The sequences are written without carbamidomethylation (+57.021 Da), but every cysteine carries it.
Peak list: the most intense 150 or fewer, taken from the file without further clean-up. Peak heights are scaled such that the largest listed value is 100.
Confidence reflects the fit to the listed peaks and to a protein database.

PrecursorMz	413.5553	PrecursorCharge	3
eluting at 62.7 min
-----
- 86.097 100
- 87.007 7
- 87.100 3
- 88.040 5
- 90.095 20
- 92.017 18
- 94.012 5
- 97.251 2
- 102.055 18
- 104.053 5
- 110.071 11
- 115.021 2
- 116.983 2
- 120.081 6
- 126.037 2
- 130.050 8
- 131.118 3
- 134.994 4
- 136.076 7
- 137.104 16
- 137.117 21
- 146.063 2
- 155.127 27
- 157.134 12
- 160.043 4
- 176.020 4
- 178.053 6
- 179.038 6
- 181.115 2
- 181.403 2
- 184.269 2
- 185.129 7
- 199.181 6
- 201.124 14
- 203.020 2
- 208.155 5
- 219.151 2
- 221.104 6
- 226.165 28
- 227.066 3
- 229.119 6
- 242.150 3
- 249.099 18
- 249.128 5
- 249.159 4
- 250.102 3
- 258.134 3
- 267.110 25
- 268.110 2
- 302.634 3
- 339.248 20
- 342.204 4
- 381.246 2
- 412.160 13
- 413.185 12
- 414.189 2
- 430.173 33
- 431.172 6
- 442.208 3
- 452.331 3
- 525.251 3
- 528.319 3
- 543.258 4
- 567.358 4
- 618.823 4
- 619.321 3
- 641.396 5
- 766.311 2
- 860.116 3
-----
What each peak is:
86.097 → imm L/I
430.173 → b3
226.165 → y2
155.127 → y1
267.110 → b2
137.117 → y1-H2O
339.248 → y3
249.099 → b2-H2O
102.055 → a1
201.124 → int. DI-CO
157.134 → int. LA-CO
110.071 → imm H
136.076 → imm Y
185.129 → int. LA
431.172 → b3 isotope
229.119 → int. DI
88.040 → imm D
208.155 → y2-H2O
543.258 → b4
342.204 → int. DIL
567.358 → y5
87.100 → imm L/I isotope
250.102 → b2-H2O isotope
452.331 → y4
525.251 → b4-H2O
268.110 → b2 isotope
Match: EHYLEDILAK[Label:13C(6)15N(2)] - 99%
Modified residues: a heavy SILAC label on K10 | Calculated mass: 1237.6434 Da | Mass error: +0.5 ppm | Intensity explained: 64% | Bond coverage: 8 of 9 | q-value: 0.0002 | From protein: ATP-dependent RNA helicase DHX30 (DHX30, Q7L2E3) | Residues: 620-629 | Observed mass: 1237.644 Da | Residues the ladder does not order: E1-H2

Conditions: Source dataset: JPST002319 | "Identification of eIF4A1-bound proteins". Sample source (organism): Homo sapiens. The study identifies proteins bound to the translation initiation factor eIF4A1 in HEK293 cells. Lysates from unlabelled naive cells and heavy-labelled cells expressing SBP-tagged eIF4A1 were subjected to streptavidin pulldown and pooled for a single SILAC LC-MS/MS analysis. Conditions of this sample: strain: HEK293; material: cells; extract: streptavidin pulldown; silac mix: light naive cells vs heavy SBP-tagged eIF4A1-expressing cells. Digestion: trypsin. Mass spectrometer used: Q Exactive.